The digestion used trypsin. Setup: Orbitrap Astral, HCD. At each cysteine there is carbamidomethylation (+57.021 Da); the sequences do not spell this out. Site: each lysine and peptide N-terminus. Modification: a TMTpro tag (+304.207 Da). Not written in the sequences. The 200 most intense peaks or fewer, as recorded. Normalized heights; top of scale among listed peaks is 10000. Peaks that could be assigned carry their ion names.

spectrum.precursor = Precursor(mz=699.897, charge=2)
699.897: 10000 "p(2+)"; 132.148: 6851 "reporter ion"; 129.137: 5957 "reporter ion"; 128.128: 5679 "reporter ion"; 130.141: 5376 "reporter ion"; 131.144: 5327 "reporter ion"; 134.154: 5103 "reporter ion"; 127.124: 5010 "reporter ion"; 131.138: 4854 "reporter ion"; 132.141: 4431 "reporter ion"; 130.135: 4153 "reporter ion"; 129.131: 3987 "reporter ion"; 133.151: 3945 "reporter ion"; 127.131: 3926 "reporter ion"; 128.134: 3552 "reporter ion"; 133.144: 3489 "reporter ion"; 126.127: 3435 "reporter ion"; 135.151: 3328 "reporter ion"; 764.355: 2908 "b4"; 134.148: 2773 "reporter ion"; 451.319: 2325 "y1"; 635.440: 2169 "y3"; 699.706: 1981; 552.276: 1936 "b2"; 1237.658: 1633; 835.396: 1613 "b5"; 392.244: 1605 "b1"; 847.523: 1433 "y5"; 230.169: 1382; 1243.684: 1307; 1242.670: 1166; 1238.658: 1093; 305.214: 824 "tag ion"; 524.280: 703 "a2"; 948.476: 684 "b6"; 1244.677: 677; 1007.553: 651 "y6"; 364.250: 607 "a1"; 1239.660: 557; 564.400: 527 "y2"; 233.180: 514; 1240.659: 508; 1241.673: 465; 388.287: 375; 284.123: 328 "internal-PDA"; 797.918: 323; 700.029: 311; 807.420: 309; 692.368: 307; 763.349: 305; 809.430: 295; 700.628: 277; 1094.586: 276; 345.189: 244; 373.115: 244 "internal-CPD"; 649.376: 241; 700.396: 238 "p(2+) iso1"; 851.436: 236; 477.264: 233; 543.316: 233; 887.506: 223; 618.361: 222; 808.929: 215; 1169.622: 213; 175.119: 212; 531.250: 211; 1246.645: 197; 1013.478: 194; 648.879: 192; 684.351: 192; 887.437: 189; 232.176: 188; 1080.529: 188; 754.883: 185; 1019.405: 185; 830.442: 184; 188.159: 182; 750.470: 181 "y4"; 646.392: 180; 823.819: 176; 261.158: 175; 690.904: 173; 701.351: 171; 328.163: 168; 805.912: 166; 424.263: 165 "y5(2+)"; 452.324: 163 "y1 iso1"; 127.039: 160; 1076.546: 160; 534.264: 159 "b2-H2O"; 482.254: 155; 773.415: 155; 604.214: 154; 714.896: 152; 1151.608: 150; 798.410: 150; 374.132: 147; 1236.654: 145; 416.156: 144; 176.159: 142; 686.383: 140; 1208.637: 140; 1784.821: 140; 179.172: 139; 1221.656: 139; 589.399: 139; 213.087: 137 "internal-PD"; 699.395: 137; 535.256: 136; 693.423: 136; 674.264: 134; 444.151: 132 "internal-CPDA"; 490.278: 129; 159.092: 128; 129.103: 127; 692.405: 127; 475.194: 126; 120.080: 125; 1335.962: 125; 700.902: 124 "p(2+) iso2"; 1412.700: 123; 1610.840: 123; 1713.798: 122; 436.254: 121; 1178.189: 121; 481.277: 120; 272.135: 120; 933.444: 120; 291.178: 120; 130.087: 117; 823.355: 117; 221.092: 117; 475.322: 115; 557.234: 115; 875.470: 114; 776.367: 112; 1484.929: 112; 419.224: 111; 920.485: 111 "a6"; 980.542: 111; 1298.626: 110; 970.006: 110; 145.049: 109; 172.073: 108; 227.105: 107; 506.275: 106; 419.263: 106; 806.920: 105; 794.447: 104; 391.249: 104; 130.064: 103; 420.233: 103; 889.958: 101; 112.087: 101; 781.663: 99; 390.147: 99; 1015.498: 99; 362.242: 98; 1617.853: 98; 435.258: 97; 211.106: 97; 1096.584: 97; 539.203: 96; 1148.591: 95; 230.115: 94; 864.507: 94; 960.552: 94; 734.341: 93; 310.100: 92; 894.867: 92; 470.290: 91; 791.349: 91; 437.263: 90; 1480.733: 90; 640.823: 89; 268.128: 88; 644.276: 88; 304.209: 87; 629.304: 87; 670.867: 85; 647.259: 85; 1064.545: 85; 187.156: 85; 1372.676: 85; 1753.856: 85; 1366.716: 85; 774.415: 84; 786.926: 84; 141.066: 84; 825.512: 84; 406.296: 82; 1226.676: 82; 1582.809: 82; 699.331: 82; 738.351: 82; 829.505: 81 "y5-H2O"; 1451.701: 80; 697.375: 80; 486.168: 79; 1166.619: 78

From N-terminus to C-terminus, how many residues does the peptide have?
Peptide length = 7 residues.

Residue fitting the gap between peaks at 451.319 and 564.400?
For a gap of 113.081, the match is leucine or isoleucine (L/I), with residue mass 113.084.

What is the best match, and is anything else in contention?
SCPDAIK
How sure: 99%